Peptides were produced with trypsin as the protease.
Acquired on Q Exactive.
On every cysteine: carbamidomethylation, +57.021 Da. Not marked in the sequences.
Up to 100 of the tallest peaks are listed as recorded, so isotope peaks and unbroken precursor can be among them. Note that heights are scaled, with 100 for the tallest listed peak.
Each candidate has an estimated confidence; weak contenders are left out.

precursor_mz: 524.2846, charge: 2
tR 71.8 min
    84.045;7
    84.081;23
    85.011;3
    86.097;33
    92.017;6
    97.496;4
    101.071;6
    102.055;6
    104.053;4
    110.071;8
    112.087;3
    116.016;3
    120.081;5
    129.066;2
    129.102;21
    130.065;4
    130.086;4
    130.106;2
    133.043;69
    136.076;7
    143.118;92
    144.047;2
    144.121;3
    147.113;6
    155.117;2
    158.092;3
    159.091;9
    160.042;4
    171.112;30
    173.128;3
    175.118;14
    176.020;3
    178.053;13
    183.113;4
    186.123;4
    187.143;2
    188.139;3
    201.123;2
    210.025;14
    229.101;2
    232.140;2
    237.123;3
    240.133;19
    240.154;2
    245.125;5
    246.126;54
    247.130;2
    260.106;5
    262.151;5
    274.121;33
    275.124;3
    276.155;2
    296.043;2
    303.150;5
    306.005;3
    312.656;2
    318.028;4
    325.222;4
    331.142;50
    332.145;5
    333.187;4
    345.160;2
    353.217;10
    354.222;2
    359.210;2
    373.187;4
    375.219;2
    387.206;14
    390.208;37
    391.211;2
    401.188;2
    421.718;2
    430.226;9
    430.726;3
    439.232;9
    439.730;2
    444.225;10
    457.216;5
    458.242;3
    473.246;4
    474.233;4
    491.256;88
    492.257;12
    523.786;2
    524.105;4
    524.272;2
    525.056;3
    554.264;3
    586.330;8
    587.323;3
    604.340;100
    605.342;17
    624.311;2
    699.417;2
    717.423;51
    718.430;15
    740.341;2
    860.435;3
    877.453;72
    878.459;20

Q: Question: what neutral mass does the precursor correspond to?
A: (m/z − 1.00728) × 2 = 1046.555 Da.

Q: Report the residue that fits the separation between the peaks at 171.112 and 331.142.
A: The step is 160.030; cysteine (C) with carbamidomethylation has residue mass 160.031 and matches it.

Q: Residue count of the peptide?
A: The peptide has 10 residues.

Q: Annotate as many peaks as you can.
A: L/I immonium 86.10; int GA-CO 101.07; R-NH3 immonium 112.09; int GA 129.07; C(cam) immonium 133.04; a2 143.12; a2 13C 144.12; y1-NH3 158.09; b2 171.11; y1 175.12; y5-H2O 2+ 237.12; y2-NH3 245.13; int CL-CO 246.13; int CL-CO 13C 247.13; int VC 260.11; y2 262.15; int CL 274.12; int CL 13C 275.12; a3 303.15; b3 331.14; b3 13C 332.15; y3 333.19; int VCL 373.19; int CLL 387.21; y4 390.21; y4 13C 391.21; y8-H2O 2+ 430.23; y8-H2O 2+ 13C 430.73; y8 2+ 439.23; y8 2+ 13C 439.73; b4 444.23; y5-H2O 473.25; y5-NH3 474.23; y5 491.26; y5 13C 492.26; y6-H2O 586.33; y6 604.34; y6 13C 605.34; y7-H2O 699.42; y7 717.42; y7 13C 718.43; y8-NH3 860.44; y8 877.45; y8 13C 878.46

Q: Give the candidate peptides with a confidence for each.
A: AVCLLTGASR, 0.99